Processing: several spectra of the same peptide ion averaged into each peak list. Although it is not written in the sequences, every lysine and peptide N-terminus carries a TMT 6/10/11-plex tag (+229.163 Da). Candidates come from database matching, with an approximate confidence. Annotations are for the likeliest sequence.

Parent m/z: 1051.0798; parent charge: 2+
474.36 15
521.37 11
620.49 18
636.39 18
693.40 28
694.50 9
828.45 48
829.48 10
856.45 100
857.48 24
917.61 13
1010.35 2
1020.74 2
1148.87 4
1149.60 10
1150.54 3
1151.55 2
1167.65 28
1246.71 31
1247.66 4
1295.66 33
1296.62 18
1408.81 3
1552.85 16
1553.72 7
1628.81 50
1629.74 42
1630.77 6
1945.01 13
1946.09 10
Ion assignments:
620.49 → y3
1148.87 → y7
1408.81 → y9
1552.85 → y11
636.39 → b4
693.40 → b5
856.45 → b6
1167.65 → b9
1295.66 → b10
1628.81 → b12
917.61 → y5-NH3
1149.60 → b9-H2O
521.37 → a3
828.45 → a6
694.50 → b5 iso1
857.48 → b6 iso1
1150.54 → b9-H2O iso1
1296.62 → b10 iso1
1553.72 → y11 iso1
1629.74 → b12 iso1
Proposed peptides:
  YGVSGYPTIQWFPK [0.99]
Molecular formula: C97[13C]8H151N19[15N]2O24

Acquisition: This sample is of Zea mays origin. Fragmentation = CID. Fragment m/z values are accurate only to about 0.5.